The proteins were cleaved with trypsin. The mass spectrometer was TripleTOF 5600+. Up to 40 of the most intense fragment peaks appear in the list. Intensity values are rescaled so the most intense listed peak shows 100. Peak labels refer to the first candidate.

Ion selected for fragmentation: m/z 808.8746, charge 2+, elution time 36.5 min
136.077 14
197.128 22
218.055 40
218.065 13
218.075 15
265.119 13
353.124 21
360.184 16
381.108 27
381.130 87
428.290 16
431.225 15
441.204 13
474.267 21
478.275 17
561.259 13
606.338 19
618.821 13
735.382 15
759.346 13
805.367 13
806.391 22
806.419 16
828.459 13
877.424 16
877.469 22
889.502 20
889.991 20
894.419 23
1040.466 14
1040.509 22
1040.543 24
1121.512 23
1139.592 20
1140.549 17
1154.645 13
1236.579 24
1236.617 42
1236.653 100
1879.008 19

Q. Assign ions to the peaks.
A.
478.28	y(4)
606.34	y(5) +Q
735.38	y(6) +E
806.42	y(7) +A
877.47	y(8) +A
1040.51	y(9) +Y
1139.59	y(10) +V
1236.62	y(11) +P
618.82	y(11) 2+
218.07	b(2) +C[Carbamidomethyl]G
381.13	b(3) +Y
353.12	a(3)
136.08	imm. Y

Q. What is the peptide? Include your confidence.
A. C[Carbamidomethyl]GYPVYAAEQMISK, confident

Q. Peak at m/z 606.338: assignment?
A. The ion observed at m/z 606.338 is y(5). It represents the last 5 residues (QMISK), charge 1+.